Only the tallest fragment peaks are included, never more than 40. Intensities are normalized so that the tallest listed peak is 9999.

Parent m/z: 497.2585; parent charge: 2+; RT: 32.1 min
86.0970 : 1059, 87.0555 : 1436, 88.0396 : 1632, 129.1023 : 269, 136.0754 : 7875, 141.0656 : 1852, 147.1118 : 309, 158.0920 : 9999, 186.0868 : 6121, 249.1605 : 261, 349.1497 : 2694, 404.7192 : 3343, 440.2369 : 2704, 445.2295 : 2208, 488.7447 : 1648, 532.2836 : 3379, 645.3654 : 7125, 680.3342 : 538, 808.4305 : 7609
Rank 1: NAYINRDK 99%
Modified residues: none
Elemental formula: C42H68N14O14
Calculated monoisotopic mass: 992.5039 Da
Error: -1.5 ppm
Cleavages seen: 5 of 7
Source protein: Outer-membrane porin D (oprQ, Q88R66)
Protein positions: 42-49
Labelled peaks:
immonium L/I	86.0970
a1	87.0555
immonium D	88.0396
y1-H2O	129.1023
immonium Y	136.0754
y1	147.1118
a2	158.0920
b2	186.0868
b3	349.1497
y6^2+	404.7192
y7^2+	440.2369
prec-NH3^2+	488.7447
y4	532.2836
y5	645.3654
y6	808.4305

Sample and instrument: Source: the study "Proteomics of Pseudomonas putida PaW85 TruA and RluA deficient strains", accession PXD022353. The analysed material came from Pseudomonas putida KT2440. Conditions of this sample: strain: PaW85 (KT2440 isogenic); material: whole cells; genotype: truA deletion; medium: M9 glucose + casamino acids; time: mid-log phase. The digesting enzyme was trypsin. Instrument used: LTQ Orbitrap XL.